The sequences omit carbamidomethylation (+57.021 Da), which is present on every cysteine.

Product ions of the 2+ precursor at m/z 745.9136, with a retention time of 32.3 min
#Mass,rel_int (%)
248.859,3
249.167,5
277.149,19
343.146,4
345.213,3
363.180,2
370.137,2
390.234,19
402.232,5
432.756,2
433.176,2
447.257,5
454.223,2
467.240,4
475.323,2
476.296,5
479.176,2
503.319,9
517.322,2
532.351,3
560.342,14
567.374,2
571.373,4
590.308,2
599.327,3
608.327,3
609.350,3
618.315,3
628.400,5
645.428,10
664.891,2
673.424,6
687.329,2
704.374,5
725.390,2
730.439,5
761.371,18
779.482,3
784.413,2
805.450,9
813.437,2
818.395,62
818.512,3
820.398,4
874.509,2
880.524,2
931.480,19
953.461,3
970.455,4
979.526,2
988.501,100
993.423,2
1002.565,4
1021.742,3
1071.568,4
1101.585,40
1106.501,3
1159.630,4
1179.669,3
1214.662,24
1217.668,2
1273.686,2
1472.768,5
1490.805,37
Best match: YLLLGLGGNTSPSAK
Est. probability: 0.99
Elemental formula: C67H111N17O21
Calculated monoisotopic mass: 1489.8140 Da
Mass error: -0.9 ppm
Explained intensity: 76%
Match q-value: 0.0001
Termini: one end was not made by the enzyme
Ions assigned:
277.15: b2
390.23: b3
402.23: y4
475.32: a4
503.32: b4
560.34: b5
590.31: y6
599.33: y13-NH3++
645.43: a6
673.42: b6
687.33: y7-NH3
730.44: b7
761.37: y8
818.40: y9
931.48: y10
988.50: y11
1002.57: b10
1071.57: b11-H2O
1101.59: y12
1214.66: y13
1273.69: b13
1490.81: precursor

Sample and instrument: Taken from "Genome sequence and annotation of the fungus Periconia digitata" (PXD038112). The sample was sourced from Periconia digitata. Sample conditions: strain: Y3 (CNCM I-4278); material: mycelium. Enzyme: trypsin. The instrument used was timsTOF Pro.